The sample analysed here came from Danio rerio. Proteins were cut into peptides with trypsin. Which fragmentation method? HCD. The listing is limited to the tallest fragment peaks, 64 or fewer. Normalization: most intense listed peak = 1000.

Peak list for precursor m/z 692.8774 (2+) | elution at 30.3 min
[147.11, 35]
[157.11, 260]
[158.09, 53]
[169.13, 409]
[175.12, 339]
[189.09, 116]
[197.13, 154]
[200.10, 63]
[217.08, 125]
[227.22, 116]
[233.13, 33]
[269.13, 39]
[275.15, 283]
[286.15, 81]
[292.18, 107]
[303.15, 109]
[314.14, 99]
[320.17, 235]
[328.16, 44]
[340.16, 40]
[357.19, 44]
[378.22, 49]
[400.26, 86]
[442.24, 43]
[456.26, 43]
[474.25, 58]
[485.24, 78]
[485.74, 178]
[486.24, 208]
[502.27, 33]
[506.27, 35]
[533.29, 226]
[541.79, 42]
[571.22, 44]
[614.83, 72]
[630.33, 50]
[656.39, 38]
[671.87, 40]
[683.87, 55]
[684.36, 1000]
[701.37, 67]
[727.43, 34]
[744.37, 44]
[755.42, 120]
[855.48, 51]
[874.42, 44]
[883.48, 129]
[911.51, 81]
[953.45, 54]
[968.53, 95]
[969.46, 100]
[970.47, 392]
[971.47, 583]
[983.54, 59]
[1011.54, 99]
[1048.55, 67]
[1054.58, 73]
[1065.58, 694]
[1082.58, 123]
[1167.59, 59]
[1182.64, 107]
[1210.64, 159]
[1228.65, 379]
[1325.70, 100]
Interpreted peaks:
| m/z | ion |
|---|---|
| 175.12 | y1+ |
| 502.27 | y4+ |
| 630.33 | y5+ |
| 701.37 | y6+ |
| 911.51 | y8+ |
| 456.26 | y8++ |
| 968.53 | y9+ |
| 1065.58 | y10+ |
| 533.29 | y10++ |
| 1228.65 | y11+ |
| 614.83 | y11++ |
| 320.17 | b2+ |
| 474.25 | b4+ |
| 755.42 | b7+ |
| 378.22 | b7++ |
| 883.48 | b8+ |
| 442.24 | b8++ |
| 1011.54 | b9+ |
| 506.27 | b9++ |
| 1082.58 | b10+ |
| 541.79 | b10++ |
| 1210.64 | b11+ |
| 157.11 | y1-H2O+ |
| 158.09 | y1-NH3+ |
| 286.15 | y2-NH3+ |
| 357.19 | y3-NH3+ |
| 1048.55 | y10-NH3+ |
| 303.15 | b2-NH3+ |
| 292.18 | a2+ |
| 727.43 | a7+ |
| 855.48 | a8+ |
| 983.54 | a9+ |
| 1054.58 | a10+ |
| 1182.64 | a11+ |
| 683.87 | parent-H2O++ |
| 684.36 | parent-NH3++ |
| 200.10 | internal-AQ |
| 328.16 | internal-AQQ |
Plausible peptides:
- RYPGPLAQQAQR - 99%
PTMs: none
Elemental formula: C60H97N21O17
Mass error: +2.2 ppm
Backbone bonds with an ion: 10 of 11
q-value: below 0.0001
Source protein: ELAV-like protein (elavl2, A0A2R8S0A2)
Stretches of unproven order: P5-L6